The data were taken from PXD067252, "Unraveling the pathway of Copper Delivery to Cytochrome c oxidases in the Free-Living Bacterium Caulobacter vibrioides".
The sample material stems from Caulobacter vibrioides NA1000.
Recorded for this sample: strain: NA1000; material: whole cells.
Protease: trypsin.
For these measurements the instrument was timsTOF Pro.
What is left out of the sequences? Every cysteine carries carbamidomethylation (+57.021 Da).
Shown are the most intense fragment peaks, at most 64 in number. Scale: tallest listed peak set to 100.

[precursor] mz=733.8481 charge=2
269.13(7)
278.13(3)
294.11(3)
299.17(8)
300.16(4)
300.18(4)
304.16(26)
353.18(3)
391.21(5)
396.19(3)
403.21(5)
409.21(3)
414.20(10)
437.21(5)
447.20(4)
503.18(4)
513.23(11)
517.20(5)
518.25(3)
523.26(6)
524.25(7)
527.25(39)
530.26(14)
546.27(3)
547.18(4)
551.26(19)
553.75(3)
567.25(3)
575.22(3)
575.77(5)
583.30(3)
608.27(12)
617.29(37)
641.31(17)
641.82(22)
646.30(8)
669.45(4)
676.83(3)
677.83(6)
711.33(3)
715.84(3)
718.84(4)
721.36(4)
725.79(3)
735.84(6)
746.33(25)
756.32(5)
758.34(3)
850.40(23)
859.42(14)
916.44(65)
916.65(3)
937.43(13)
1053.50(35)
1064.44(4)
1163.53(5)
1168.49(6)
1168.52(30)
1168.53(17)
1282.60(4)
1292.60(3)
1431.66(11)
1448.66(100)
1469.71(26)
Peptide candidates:
* NAIDHGLESPEER - 99%
Modifications: none | Molecular formula: C60H95N19O24 | Backbone bonds with an ion: 10 of 12 | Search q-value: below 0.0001 | Source protein: Chemotaxis protein CheA (cheAI, A0A0H3C5E9) | Protein's organism: Caulobacter vibrioides | Neutral mass: 1465.682 Da
Peak assignments:
299.17 b3
304.16 y2
396.19 b4-H2O
414.20 b4
437.21 int. AIDH
513.23 y4-NH3
518.25 y9-H2O 2+
523.26 a5
527.25 y9 2+
530.26 y4
551.26 b5
575.77 y10-H2O 2+
608.27 b6
617.29 y5
641.31 y11 2+
676.83 y12 2+
721.36 b7
746.33 y6
850.40 b8
859.42 y7
916.44 y8
937.43 b9
1053.50 y9
1163.53 b11
1168.52 y10